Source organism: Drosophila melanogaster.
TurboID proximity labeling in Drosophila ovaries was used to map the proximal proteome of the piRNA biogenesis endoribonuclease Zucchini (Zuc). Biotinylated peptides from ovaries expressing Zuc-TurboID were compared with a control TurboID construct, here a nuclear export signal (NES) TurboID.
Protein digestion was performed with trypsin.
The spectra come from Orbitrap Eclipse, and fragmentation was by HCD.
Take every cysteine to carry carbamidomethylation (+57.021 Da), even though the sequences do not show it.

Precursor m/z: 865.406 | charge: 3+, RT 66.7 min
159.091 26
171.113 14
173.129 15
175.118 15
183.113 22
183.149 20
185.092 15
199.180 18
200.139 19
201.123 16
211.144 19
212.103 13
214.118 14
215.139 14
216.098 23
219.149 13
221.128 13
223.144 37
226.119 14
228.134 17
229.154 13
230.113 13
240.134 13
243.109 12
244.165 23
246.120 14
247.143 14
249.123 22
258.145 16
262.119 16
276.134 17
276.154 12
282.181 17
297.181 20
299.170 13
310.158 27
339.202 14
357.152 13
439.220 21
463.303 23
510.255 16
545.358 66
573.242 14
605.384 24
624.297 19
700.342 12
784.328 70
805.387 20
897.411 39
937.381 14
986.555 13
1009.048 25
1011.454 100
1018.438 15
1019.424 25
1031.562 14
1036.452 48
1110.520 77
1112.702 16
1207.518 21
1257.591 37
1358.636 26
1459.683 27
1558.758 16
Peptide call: GGNQSCLYGVVTTFVNLCNAYEK
Match confidence: 99%
PTMs: only the fixed ones | Calculated mass: 2593.1941 Da | Explained intensity: 55% | Backbone bonds with an ion: 14 of 22 | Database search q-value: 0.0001 | Protein: SD10334p (unc-45, Q960B1) | Position in protein: 569-591 | Residues the ladder does not order: G1-Q4, S5-G9, E22-K23
Fragment assignments: y2 276.154, y3 439.220, y4 510.255, y5 624.297, y6 784.328, y7 897.411, y8 1011.454, y9 1110.520, y10 1257.591, y11 1358.636, y12 1459.683, y13 1558.758, b4 357.152, b9 937.381, b10 1036.452, y2-H2O 258.145, b10-H2O 1018.438, b10-NH3 1019.424, int. VT-CO 173.129, int. VT-H2O 183.113, int. NL-CO 200.139, int. VT 201.123, int. VN 214.118, int. QS 216.098, int. FV-CO 219.149, int. TF-CO 221.128, int. NL 228.134, int. NQ 243.109, int. FV 247.143, int. TF 249.123